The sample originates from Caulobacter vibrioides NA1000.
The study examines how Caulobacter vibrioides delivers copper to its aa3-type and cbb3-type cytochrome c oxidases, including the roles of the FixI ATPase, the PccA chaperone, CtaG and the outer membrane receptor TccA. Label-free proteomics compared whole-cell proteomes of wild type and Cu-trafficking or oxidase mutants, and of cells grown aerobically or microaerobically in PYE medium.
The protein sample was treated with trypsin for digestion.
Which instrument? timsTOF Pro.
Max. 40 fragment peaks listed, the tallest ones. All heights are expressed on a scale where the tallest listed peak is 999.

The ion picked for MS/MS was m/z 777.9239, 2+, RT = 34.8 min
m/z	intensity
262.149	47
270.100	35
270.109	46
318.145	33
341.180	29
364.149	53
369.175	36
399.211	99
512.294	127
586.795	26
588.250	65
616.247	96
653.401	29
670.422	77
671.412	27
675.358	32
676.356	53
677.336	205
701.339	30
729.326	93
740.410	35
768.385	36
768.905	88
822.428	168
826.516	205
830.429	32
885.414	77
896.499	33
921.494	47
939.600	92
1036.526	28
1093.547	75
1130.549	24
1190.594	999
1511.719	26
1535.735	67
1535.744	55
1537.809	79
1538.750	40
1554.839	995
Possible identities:
#1 SYNNHIGVPLTLAR (confidence 60%)
Labelled peaks:
670.422 y6
826.516 y8
939.600 y9
616.247 b5
729.326 b6
885.414 b8
653.401 y6-17
588.250 a5
701.339 a6
768.905 parent-18^2
1554.839 parent